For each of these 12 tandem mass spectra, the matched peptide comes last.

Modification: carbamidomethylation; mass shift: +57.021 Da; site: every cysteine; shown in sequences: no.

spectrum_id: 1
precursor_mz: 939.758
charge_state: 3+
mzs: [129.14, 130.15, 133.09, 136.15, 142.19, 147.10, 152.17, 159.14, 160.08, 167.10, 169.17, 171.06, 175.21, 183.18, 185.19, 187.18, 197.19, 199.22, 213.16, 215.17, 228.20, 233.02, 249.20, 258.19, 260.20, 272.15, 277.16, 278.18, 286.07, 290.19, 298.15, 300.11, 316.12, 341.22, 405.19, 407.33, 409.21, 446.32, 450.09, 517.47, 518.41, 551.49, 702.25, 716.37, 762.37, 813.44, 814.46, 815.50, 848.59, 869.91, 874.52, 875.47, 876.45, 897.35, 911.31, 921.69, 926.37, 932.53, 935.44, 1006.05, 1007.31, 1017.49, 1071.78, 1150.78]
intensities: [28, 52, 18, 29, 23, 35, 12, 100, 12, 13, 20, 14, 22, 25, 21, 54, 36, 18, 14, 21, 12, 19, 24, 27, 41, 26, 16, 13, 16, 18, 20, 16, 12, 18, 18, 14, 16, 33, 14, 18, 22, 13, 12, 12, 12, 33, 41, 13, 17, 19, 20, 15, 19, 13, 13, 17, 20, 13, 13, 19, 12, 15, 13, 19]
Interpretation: LTTSDCECLFQAEDRDDMLAWIK (0.99)
Observed mass: 2816.252 Da
Peak annotations:
* 129.14 = y_1-H2O
* 130.15 = y_1-NH3
* 147.10 = y_1
* 159.14 = imm(W)
* 187.18 = a_2
* 197.19 = b_2-H2O
* 215.17 = b_2
* 260.20 = y_2
* 316.12 = b_3
* 446.32 = y_3
* 517.47 = y_4
* 518.41 = b_5
* 869.91 = y_14^2
* 876.45 = y_7
* 1006.05 = y_16^2
* 1150.78 = y_18^2

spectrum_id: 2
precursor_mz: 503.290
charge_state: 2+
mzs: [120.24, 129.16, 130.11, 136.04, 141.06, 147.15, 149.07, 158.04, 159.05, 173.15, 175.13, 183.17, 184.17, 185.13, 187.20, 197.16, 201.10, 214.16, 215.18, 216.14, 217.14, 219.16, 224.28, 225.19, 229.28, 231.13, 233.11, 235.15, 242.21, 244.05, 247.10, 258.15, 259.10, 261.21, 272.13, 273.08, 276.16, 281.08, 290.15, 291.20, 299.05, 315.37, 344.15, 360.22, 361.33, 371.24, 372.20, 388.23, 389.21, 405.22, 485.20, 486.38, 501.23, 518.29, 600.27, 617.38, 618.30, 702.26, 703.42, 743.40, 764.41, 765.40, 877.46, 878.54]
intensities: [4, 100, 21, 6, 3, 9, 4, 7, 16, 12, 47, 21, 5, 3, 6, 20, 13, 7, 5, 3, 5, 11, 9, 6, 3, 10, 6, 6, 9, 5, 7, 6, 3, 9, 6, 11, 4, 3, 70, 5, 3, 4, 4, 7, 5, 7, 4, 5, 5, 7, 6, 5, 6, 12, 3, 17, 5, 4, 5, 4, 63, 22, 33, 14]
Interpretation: KLFVLDDR (0.99)
Observed mass: 1004.565 Da
Peak annotations:
* 120.24 = imm(F)
* 175.13 = y_1
* 214.16 = a_2
* 224.28 = b_2-H2O
* 242.21 = b_2
* 272.13 = y_2-H2O
* 273.08 = y_2-NH3
* 290.15 = y_2
* 371.24 = b_3-H2O
* 388.23 = y_3-NH3
* 405.22 = y_3
* 501.23 = y_4-NH3
* 518.29 = y_4
* 617.38 = y_5
* 618.30 = y_5 13C
* 764.41 = y_6
* 765.40 = y_6 13C
* 877.46 = y_7
* 878.54 = y_7 13C

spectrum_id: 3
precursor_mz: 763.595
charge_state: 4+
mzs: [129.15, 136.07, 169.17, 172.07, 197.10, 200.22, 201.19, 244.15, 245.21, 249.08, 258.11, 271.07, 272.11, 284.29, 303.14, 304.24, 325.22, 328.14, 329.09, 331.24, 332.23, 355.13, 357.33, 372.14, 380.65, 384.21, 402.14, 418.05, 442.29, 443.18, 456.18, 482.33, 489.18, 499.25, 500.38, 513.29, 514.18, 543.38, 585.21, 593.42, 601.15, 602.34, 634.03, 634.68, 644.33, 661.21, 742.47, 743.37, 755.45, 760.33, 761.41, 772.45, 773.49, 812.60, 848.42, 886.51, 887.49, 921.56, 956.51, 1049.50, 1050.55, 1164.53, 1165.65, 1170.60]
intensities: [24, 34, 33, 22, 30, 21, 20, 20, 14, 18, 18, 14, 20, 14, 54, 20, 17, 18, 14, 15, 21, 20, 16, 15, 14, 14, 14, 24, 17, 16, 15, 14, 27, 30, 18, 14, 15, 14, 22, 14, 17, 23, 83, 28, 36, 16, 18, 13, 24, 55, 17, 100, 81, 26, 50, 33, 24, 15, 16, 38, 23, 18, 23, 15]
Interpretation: MSAQENVPVMNGVAGADSEDYNPWADRK (0.90)
Observed mass: 3050.351 Da
Peak annotations:
* 129.15 = y_1-H2O
* 136.07 = imm(Y)
* 272.11 = b_3-H2O
* 303.14 = y_2
* 418.05 = b_4 or y_3
* 489.18 = y_4
* 661.21 = b_6
* 760.33 = b_7
* 761.41 = b_7 13C
* 772.45 = y_6
* 812.60 = y_14^2
* 886.51 = y_7
* 921.56 = y_25^3
* 956.51 = b_9
* 1049.50 = y_8
* 1050.55 = y_8 13C
* 1164.53 = y_9

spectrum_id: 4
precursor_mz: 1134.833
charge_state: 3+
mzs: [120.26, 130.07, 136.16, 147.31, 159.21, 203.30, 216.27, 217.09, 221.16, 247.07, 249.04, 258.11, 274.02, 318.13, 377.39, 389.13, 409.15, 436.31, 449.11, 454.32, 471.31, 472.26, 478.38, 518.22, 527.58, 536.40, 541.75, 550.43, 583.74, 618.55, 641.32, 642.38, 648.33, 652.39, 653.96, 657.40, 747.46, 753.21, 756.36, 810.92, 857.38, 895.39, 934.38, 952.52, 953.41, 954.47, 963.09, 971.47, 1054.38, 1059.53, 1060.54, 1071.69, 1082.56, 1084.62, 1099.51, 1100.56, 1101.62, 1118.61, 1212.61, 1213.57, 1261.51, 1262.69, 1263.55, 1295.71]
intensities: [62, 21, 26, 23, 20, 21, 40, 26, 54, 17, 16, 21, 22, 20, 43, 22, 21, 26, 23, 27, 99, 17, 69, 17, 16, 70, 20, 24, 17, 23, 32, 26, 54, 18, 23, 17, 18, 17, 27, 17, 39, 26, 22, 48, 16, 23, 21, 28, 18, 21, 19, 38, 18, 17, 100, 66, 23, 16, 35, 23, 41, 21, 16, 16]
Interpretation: IQGHSEENGFITFSQYSSESDTTTDYTTEK (0.99)
Observed mass: 3401.477 Da
Peak annotations:
* 120.26 = imm(F)
* 130.07 = y_1-NH3
* 136.16 = imm(Y)
* 377.39 = y_3
* 436.31 = b_4
* 478.38 = y_4
* 550.43 = b_10^2
* 641.32 = y_5
* 652.39 = b_6
* 657.40 = b_12^2
* 756.36 = y_6
* 857.38 = y_7
* 895.39 = b_8
* 934.38 = b_9-H2O
* 952.52 = b_9
* 953.41 = b_9 13C
* 954.47 = b_17-H2O^2
* 1059.53 = y_9
* 1071.69 = b_19^2
* 1082.56 = b_10-NH3
* 1099.51 = b_10
* 1100.56 = b_10 13C
* 1212.61 = b_11
* 1213.57 = b_11 13C
* 1261.51 = y_11
* 1262.69 = y_11 13C
* 1295.71 = b_12-H2O

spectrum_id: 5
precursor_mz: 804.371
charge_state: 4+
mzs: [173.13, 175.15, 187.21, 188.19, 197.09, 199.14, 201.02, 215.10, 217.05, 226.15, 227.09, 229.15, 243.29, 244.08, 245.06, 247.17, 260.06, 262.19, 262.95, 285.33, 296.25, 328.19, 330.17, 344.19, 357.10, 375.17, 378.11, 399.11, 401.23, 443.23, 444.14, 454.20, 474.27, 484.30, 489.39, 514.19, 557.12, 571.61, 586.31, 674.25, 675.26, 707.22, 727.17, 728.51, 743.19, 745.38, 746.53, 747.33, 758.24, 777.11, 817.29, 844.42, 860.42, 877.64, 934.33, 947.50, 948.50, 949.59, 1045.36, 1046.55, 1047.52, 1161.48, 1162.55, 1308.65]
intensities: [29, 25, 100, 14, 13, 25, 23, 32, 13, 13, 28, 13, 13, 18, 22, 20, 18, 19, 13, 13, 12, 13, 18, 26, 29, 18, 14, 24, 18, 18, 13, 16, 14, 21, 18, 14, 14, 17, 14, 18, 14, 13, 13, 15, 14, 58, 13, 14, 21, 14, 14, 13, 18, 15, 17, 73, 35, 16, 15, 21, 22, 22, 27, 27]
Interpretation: TLDATMQTLQDMLTVEDFDVSDAFQHSR (0.99)
Observed mass: 3213.455 Da
Peak annotations:
* 175.15 = y_1
* 187.21 = a_2
* 215.10 = b_2
* 262.19 = y_2
* 330.17 = b_3
* 399.11 = y_3
* 401.23 = b_4
* 474.27 = a_5 or y_8^2
* 484.30 = b_5-H2O
* 674.25 = y_5
* 745.38 = y_6
* 746.53 = y_6 13C
* 844.42 = b_8-H2O
* 860.42 = y_7
* 947.50 = y_8
* 948.50 = y_8 13C
* 1046.55 = y_9
* 1161.48 = y_10
* 1308.65 = y_11

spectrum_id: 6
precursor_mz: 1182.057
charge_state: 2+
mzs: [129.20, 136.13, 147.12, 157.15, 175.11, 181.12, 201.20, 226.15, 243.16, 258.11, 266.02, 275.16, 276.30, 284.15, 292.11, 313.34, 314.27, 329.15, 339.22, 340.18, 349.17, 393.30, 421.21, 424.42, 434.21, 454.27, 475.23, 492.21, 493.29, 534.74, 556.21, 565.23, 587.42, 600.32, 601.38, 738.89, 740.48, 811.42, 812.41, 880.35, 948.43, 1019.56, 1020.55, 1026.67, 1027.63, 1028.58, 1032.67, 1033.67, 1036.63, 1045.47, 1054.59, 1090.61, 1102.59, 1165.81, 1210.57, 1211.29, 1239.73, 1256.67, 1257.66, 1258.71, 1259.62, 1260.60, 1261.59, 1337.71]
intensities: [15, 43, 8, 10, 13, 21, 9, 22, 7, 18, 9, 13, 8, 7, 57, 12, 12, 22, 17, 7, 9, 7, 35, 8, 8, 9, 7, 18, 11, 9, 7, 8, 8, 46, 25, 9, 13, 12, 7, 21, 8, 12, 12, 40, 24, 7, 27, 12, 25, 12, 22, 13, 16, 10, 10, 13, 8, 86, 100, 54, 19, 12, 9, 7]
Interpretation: YQEALPSVANSTGPHAASCFGAK (0.99)
Observed mass: 2362.099 Da
Peak annotations:
* 129.20 = y_1-H2O
* 147.12 = y_1
* 201.20 = y_2-NH3
* 258.11 = y_3-NH3
* 275.16 = y_3 or b_2-NH3
* 292.11 = b_2
* 393.30 = a_3
* 421.21 = b_3
* 475.23 = b_4-NH3
* 492.21 = b_4
* 565.23 = y_5-NH3
* 587.42 = b_5-H2O
* 740.48 = y_7
* 811.42 = y_8
* 812.41 = y_8 13C
* 948.43 = y_9
* 1045.47 = y_10
* 1102.59 = y_11

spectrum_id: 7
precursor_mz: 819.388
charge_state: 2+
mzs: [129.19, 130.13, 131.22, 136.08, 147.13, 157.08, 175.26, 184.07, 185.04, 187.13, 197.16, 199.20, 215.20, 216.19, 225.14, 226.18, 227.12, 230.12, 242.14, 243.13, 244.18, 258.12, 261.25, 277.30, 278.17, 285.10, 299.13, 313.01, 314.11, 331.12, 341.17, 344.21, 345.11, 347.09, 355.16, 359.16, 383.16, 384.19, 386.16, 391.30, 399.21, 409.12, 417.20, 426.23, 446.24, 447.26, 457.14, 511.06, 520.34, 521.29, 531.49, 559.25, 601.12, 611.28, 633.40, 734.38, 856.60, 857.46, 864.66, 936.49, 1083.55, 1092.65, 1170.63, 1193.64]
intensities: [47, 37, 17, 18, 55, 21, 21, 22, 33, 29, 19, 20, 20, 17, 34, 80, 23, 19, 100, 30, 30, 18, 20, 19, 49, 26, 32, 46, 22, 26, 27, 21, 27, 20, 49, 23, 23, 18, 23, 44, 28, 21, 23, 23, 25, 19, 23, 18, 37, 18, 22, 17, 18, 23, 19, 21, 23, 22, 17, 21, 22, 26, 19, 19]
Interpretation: (ac)-SNSNTTQETLEIMK (0.99)
Observed mass: 1636.761 Da
Peak annotations:
* 129.19 = y_1-H2O
* 147.13 = y_1
* 226.18 = b_2-H2O
* 244.18 = b_2
* 278.17 = y_2
* 331.12 = b_3
* 391.30 = y_3
* 417.20 = a_4
* 520.34 = y_4
* 633.40 = y_5
* 734.38 = y_6
* 1092.65 = y_9
* 1193.64 = y_10

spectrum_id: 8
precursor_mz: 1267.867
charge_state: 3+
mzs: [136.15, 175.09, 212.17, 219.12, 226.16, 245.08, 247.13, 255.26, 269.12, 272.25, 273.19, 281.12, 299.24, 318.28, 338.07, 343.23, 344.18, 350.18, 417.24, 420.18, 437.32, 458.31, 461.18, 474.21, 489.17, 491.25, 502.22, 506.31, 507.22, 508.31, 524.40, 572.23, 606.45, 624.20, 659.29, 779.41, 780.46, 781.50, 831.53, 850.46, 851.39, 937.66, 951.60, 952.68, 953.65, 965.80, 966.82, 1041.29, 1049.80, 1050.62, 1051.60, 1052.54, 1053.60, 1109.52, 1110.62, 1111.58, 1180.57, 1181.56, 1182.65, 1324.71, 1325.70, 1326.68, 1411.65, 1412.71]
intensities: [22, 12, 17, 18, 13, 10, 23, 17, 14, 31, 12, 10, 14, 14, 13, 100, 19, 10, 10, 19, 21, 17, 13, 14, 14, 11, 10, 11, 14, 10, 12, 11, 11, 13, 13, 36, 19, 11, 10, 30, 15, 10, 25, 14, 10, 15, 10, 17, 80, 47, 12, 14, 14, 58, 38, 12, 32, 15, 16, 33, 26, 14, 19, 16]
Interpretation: FVAYDDDDEEENYVPAGPNSYSGSAGTTAGTYDAPR (0.90)
Observed mass: 3800.579 Da
Peak annotations:
* 136.15 = imm(Y)
* 175.09 = y_1
* 219.12 = a_2
* 247.13 = b_2
* 272.25 = y_2
* 318.28 = b_3
* 343.23 = y_3
* 458.31 = y_4
* 779.41 = y_7
* 780.46 = y_7 13C
* 831.53 = y_17^2
* 850.46 = y_8
* 851.39 = y_8 13C
* 951.60 = y_9
* 952.68 = y_9 13C
* 1049.80 = y_22^2
* 1052.54 = y_10
* 1109.52 = y_11
* 1110.62 = y_11 13C
* 1180.57 = y_12
* 1181.56 = y_12 13C
* 1324.71 = y_14
* 1325.70 = y_14 13C
* 1411.65 = y_15
* 1412.71 = y_15 13C

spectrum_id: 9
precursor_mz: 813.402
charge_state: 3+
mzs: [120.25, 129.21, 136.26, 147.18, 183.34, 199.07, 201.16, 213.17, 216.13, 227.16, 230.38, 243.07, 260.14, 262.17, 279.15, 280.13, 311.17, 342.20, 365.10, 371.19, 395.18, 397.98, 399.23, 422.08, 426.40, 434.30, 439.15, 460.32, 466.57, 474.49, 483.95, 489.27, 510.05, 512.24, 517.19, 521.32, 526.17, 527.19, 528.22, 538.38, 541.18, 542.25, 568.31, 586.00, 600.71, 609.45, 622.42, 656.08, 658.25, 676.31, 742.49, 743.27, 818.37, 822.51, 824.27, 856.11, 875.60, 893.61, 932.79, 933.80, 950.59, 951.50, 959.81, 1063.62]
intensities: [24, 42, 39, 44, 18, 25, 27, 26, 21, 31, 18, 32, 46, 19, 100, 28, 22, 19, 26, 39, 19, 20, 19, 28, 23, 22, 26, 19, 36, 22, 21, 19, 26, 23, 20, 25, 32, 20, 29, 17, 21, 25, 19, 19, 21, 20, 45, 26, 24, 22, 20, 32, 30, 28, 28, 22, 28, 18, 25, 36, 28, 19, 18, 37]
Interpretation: VCSENLDLEDSLLQSLTSSSLK (0.90)
Observed mass: 2437.184 Da
Peak annotations:
* 129.21 = y_1-H2O
* 147.18 = y_1
* 260.14 = b_2 or y_2
* 434.30 = y_4
* 521.32 = y_5
* 622.42 = y_6
* 818.37 = b_7
* 822.51 = y_8
* 950.59 = y_9
* 951.50 = y_9 13C
* 959.81 = b_17^2
* 1063.62 = y_10

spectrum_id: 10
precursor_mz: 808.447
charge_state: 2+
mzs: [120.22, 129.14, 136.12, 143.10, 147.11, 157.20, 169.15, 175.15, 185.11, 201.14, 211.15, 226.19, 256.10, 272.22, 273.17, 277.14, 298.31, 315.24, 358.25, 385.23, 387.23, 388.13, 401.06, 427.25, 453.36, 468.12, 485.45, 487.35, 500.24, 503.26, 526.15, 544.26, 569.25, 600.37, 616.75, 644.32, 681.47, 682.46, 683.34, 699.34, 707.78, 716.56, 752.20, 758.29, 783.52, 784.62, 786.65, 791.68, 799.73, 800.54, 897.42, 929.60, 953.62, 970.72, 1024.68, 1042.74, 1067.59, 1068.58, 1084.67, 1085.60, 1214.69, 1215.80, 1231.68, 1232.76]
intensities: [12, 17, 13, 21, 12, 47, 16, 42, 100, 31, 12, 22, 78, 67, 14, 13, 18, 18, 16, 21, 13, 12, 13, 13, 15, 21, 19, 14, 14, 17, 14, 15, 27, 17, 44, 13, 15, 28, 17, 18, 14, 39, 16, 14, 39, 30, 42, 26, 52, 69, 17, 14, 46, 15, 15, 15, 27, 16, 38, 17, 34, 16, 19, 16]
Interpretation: LAAEFNGLTLTGRPR (0.99)
Observed mass: 1614.879 Da
Peak annotations:
* 120.22 = imm(F)
* 157.20 = a_2
* 175.15 = y_1
* 185.11 = b_2
* 256.10 = b_3
* 272.22 = y_2
* 385.23 = b_4
* 401.06 = y_7^2
* 485.45 = y_4
* 616.75 = y_11^2
* 681.47 = y_6-H2O
* 682.46 = y_6-NH3
* 699.34 = y_6
* 716.56 = y_13^2
* 752.20 = y_14^2
* 799.73 = p-H2O^2
* 800.54 = y_7
* 953.62 = y_9-NH3
* 970.72 = y_9
* 1067.59 = y_10-NH3
* 1068.58 = y_10-NH3 13C
* 1084.67 = y_10
* 1085.60 = y_10 13C
* 1214.69 = y_11-NH3
* 1215.80 = y_11-NH3 13C
* 1231.68 = y_11
* 1232.76 = y_11 13C

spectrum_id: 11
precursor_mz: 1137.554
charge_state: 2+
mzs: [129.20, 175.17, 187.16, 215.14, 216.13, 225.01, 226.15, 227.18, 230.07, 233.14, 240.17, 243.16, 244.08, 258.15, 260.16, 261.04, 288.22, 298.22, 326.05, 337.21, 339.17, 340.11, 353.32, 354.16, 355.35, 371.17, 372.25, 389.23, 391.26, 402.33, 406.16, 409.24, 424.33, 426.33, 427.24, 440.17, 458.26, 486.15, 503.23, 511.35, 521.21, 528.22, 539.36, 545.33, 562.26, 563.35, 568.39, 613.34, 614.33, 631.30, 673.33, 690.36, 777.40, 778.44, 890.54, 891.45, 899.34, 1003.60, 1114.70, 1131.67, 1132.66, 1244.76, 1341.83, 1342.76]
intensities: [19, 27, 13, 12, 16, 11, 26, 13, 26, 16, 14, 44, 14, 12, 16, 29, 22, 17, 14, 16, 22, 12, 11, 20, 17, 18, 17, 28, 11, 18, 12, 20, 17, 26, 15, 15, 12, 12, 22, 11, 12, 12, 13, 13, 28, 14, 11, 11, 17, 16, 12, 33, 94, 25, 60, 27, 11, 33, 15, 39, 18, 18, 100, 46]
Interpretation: MEQNQSQSPLQLLSQCNIR (0.99)
Observed mass: 2273.093 Da
Peak annotations:
* 175.17 = y_1
* 233.14 = a_2
* 243.16 = b_2-H2O
* 261.04 = b_2
* 288.22 = y_2
* 371.17 = b_3-H2O
* 389.23 = b_3
* 402.33 = y_3
* 486.15 = b_4-NH3
* 503.23 = b_4
* 545.33 = y_4-NH3
* 562.26 = y_4
* 613.34 = b_5-H2O
* 614.33 = b_5-NH3
* 631.30 = b_5
* 673.33 = y_5-NH3
* 690.36 = y_5
* 777.40 = y_6
* 778.44 = y_6 13C
* 890.54 = y_7
* 891.45 = y_7 13C
* 1003.60 = y_8
* 1131.67 = y_9
* 1132.66 = y_9 13C
* 1244.76 = y_10
* 1341.83 = y_11
* 1342.76 = y_11 13C

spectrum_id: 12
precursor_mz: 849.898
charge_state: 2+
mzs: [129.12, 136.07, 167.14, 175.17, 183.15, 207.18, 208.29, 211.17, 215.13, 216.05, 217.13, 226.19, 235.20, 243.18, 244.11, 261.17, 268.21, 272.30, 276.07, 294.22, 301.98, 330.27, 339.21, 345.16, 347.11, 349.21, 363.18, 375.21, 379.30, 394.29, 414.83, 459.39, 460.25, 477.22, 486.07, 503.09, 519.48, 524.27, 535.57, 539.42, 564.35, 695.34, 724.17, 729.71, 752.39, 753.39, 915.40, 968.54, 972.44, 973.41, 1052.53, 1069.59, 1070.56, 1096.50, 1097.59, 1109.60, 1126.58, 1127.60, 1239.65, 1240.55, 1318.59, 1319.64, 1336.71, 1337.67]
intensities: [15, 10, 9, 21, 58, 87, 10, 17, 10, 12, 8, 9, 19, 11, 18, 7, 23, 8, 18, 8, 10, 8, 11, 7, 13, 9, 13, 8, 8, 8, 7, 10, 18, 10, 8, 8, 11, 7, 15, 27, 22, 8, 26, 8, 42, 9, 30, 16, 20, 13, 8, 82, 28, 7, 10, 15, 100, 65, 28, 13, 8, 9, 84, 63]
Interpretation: SFQPLGPGYGMSQSSR (0.99)
Observed mass: 1697.781 Da
Peak annotations:
* 136.07 = imm(Y)
* 175.17 = y_1
* 207.18 = a_2
* 235.20 = b_2
* 244.11 = y_2-H2O
* 345.16 = b_3-H2O
* 349.21 = y_3
* 363.18 = b_3
* 459.39 = y_4-H2O
* 460.25 = b_4
* 477.22 = y_4
* 535.57 = y_10^2
* 564.35 = y_5
* 695.34 = y_6
* 752.39 = y_7
* 753.39 = y_7 13C
* 915.40 = y_8
* 972.44 = y_9
* 973.41 = y_9 13C
* 1052.53 = y_10-NH3
* 1069.59 = y_10
* 1070.56 = y_10 13C
* 1126.58 = y_11
* 1127.60 = y_11 13C
* 1239.65 = y_12
* 1240.55 = y_12 13C
* 1319.64 = y_13-NH3
* 1336.71 = y_13
* 1337.67 = y_13 13C

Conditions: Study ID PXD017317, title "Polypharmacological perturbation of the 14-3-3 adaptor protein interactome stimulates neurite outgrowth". Biological source: Rattus norvegicus. The protein sample was treated with trypsin for digestion. The peptides were measured on Orbitrap Fusion. MS2 resolution: low (0.5 m/z tolerance).